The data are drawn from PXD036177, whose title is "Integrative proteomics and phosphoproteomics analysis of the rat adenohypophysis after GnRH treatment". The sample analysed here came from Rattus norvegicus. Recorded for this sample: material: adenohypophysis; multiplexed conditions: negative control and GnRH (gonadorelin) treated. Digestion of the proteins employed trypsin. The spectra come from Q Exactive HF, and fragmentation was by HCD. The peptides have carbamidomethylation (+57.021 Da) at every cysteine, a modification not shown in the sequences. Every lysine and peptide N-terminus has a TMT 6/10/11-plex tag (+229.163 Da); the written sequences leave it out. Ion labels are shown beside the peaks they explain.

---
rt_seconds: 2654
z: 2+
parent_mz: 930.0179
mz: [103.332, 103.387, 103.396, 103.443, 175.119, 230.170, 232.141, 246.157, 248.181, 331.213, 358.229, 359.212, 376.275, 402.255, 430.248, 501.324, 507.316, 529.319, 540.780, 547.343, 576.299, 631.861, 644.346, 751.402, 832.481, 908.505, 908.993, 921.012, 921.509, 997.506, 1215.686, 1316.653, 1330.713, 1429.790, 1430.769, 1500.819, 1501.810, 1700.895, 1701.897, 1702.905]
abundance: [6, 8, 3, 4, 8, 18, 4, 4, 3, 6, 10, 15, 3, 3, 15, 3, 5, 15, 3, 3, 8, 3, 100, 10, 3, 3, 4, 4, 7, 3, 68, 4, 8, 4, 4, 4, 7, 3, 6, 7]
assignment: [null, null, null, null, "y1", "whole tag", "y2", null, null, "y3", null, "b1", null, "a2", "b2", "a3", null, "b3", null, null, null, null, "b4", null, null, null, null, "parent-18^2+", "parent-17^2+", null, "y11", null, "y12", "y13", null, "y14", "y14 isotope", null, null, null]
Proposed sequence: EAVDPQQTAFIVVGR
Confidence: 99%
Chemical formula: C80[13C]4H136N21[15N]O25 | Calculated monoisotopic mass: 1858.0152 Da | Precursor mass error: +3.3 ppm | Explained intensity: 73% | Protein match: Phosphoacetylglucosamine mutase (Pgm3, A6I1U8) | Protein positions: 113-127 | Taxon: Rattus norvegicus | Observed mass: 1858.021 Da | Residues the ladder does not order: P5-V12